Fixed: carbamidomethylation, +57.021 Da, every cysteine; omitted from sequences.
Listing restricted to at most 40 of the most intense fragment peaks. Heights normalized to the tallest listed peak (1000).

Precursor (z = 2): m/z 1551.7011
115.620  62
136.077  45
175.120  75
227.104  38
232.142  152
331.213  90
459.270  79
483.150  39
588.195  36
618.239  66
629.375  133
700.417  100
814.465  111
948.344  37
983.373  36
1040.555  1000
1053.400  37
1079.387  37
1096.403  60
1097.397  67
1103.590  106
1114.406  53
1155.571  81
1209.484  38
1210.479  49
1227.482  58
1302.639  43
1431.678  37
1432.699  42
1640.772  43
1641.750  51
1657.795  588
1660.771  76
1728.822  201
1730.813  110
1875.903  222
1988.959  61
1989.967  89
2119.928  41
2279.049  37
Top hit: SDNSGGSYGGTMIFAPEEFDPENAGLQVGR, high, 99%
Modifications: none
Formula: C132H196N36O49S
Monoisotopic mass: 3101.3673 Da
Mass error: +6.6 ppm
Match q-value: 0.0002
Source protein: Cytochrome c peroxidase, mitochondrial (CCP1, Q5AEN1)
Measured neutral mass: 3101.388 Da
Stretches of unproven order: S1-T11, P16-E17, P21-E22, G25-L26
Matched peaks: 136.077 imm. Y; 175.120 y1; 227.104 int(PE); 232.142 y2; 331.213 y3; 459.270 y4; 588.195 b7-NH3; 618.239 int(PEEFD); 629.375 y6; 700.417 y7; 814.465 y8; 983.373 b11; 1040.555 y10; 1096.403 b12-H2O; 1097.397 b12-NH3; 1114.406 b12; 1155.571 y11; 1209.484 b13-H2O; 1210.479 b13-NH3; 1227.482 b13; 1302.639 y12; 1431.678 y13; 1640.772 y15-NH3; 1657.795 y15; 1728.822 y16; 1875.903 y17; 1988.959 y18; 1989.967 y18 13C

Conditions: Species sampled: Candida albicans. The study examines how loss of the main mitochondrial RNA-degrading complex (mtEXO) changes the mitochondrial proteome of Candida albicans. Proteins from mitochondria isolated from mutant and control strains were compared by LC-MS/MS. Enzyme: trypsin. Tandem mass spectra were obtained on LTQ Orbitrap Elite by means of HCD fragmentation.